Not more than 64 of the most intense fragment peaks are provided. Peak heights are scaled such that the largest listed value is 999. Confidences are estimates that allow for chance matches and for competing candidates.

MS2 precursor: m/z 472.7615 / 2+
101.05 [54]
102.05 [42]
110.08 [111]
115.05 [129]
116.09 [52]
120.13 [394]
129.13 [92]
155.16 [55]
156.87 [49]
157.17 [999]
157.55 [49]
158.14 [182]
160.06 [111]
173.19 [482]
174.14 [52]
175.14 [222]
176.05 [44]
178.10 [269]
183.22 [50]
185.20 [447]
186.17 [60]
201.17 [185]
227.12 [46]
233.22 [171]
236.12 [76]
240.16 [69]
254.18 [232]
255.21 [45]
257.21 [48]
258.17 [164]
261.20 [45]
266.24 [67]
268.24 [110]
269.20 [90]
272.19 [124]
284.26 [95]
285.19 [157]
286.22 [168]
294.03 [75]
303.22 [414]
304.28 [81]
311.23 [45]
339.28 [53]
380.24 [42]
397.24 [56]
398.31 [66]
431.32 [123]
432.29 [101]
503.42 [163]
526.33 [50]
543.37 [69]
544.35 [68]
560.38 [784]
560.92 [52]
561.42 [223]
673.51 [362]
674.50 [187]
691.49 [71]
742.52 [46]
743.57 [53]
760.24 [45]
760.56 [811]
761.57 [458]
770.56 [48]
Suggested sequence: ALSLGAEQR - almost certain, 99%
Modified residues: none
Measured neutral mass: 943.508 Da
Order taken from the database: A1-L2
Matched peaks:
* 157.17 = a2+
* 760.56 = y7+
* 560.38 = y5+
* 761.57 = y7+ isotope
* 185.20 = b2+
* 303.22 = y2+
* 673.51 = y6+
* 254.18 = b3-H2O+
* 175.14 = y1+
* 674.50 = y6+ isotope
* 286.22 = y2-NH3+
* 503.42 = y4+
* 285.19 = y2-H2O+
* 272.19 = b3+
* 432.29 = y3+
* 543.37 = y5-NH3+
* 770.56 = b8+

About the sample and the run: Digest: trypsin. The fragments were produced by HCD. MS2 resolution: low (0.5 m/z tolerance).